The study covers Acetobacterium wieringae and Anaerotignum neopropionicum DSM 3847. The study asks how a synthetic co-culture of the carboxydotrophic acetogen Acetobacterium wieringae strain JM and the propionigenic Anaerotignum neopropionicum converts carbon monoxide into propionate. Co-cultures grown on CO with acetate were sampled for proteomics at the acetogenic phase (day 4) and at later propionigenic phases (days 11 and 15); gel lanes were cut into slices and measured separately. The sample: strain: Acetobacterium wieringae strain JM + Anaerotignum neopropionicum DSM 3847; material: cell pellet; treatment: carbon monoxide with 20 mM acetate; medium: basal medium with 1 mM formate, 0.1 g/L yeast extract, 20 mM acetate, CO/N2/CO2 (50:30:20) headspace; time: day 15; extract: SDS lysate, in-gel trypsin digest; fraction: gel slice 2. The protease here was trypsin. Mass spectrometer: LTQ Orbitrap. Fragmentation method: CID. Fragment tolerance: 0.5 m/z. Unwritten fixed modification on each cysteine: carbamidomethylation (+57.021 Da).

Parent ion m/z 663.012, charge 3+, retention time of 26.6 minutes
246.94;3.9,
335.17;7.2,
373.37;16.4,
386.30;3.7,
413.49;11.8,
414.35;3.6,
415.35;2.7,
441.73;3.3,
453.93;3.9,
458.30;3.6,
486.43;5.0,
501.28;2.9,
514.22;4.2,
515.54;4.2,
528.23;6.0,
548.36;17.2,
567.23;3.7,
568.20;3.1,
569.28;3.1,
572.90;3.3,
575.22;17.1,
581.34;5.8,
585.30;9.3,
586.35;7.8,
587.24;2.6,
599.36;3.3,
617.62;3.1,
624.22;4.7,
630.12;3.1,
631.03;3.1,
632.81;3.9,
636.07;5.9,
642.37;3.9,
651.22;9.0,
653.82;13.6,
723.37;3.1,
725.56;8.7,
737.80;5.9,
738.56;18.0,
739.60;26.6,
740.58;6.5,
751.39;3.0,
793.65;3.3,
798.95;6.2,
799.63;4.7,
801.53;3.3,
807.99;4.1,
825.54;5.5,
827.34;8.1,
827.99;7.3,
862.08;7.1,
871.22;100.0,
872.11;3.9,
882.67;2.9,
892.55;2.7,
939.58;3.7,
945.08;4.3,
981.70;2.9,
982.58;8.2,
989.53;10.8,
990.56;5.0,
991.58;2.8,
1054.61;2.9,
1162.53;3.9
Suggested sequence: VFSGM(ox)GKPIDGGPEIIPEK
How sure: almost certain
Modifications: oxidation on M5; Chemical formula: C89H143N21O28S; Theoretical neutral mass: 1986.0132 Da; Matched intensity: 41%; Source protein: V-type ATP synthase beta chain (ntpB, A0A136WD19); Observed mass: 1986.014 Da
Assignments: 871.22 -> y17 2+ | 575.22 -> y11-H2O 2+ or y17-H2O 3+ | 373.37 -> y3 | 413.49 -> y7 2+ | 725.56 -> y14 2+ | 827.34 -> y16 2+ | 825.54 -> y7 | 486.43 -> y4 | 807.99 -> b16 2+ | 1162.53 -> b12 | 632.81 -> y12 2+ | 939.58 -> y9 | 599.36 -> y5 | 723.37 -> b7 | 751.39 -> b15 2+ | 1054.61 -> y10